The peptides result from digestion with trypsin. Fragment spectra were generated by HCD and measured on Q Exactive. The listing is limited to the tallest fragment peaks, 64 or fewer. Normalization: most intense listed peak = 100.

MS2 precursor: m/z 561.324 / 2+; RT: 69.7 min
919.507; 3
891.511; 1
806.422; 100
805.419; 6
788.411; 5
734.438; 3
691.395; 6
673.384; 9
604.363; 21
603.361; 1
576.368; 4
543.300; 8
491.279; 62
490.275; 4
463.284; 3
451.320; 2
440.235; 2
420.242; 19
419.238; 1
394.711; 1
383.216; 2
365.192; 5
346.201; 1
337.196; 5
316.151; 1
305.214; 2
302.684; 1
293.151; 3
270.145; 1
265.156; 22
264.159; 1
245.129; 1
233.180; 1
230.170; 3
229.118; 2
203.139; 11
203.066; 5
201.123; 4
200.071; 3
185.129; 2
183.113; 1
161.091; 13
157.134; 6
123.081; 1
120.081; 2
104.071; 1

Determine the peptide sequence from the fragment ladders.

Precursor: m/z 561.324; charge: 2+; neutral mass: 1120.633 Da.

b series, N-terminal end first, starting from the mass of a proton (1.007):
b1 420.242: +419.235 = D with the terminal +304.21
b2 491.279: +71.037 = A
b3 604.363: +113.084 = L/I
b4 691.395: +87.032 = S
b5 806.422: +115.027 = D
b6 919.507: +113.085 = L/I
Difference between MH+ less water and the last b ion: 184.12 = a gap consistent with A + L/I

These steps get as far as (tmtpro)-DALSDL<gap 184.12>, leaving the gaps open. L stands for leucine or isoleucine, which have the same mass.

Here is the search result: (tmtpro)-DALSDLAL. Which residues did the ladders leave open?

AL accounts for the 184.12 gap (calc. 184.121).
Its calculated mass is 1120.630 Da, and the precursor gives 1120.633.

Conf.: 99%
Marked peaks: {"183.113": "int LS-H2O", "185.129": "y2-H2O+", "201.123": "int LS", "203.066": "int SD", "203.139": "y2+", "229.118": "int DL", "305.214": "intact tag", "316.151": "int LSD", "420.242": "b1+", "463.284": "a2+", "491.279": "b2+", "576.368": "a3+", "604.363": "b3+", "673.384": "b4-H2O+", "691.395": "b4+", "788.411": "b5-H2O+", "806.422": "b5+", "891.511": "a6+", "919.507": "b6+"}